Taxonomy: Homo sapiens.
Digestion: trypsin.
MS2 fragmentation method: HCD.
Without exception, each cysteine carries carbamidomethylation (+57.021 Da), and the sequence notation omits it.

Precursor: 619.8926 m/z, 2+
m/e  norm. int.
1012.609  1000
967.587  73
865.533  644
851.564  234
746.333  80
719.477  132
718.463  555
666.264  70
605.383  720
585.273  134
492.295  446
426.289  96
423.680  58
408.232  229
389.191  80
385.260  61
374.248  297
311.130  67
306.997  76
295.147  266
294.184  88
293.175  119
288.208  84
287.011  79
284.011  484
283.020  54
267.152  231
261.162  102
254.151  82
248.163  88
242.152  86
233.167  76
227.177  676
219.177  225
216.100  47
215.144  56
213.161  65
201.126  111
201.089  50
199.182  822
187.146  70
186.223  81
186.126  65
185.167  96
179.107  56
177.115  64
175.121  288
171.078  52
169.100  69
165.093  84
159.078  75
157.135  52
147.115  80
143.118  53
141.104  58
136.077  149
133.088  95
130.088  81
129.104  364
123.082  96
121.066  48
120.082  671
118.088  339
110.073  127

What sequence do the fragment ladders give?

The neutral mass calculated from the precursor m/z 619.8926 and charge 2+ is 1237.771 Da.

y ions, from the C-terminus, starting at water plus a proton (19.018):
y1 175.121: +156.103 = R
y2 288.208: +113.087 = L/I
y4 492.295: +204.087 = a gap that fits F + G (order open)
y5 605.383: +113.088 = L/I
y6 718.463: +113.080 = L/I
y7 865.533: +147.070 = F
y8 1012.609: +147.076 = F
Whole peptide (MH+) minus the last y ion: 226.17 = tentatively L/I + L/I

b series, read from the N-terminus, beginning at a proton (1.007):
b2 227.177: +226.170 = tentatively L/I + L/I
b3 374.248: +147.071 = F

Reading, N- to C-terminus: [gap 226.170]FFLL[gap 204.087]LR (unresolved stretches are given as masses). Read L as L or I.

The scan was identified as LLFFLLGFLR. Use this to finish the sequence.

LL weighs 226.168, for the gap of 226.170.
GF weighs 204.090, for the gap of 204.087.
Calculated mass 1237.759 Da; observed 1237.771 Da.

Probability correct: 0.90
Fragment assignments: 120.082 = Imm-F, 175.121 = y1, 199.182 = a2, 227.177 = b2, 233.167 = LF-CO internal, 261.162 = LF internal, 267.152 = FF-CO internal, 288.208 = y2, 295.147 = FF internal, 374.248 = b3, 408.232 = LFF internal, 492.295 = y4, 605.383 = y5, 718.463 = y6, 865.533 = y7, 1012.609 = y8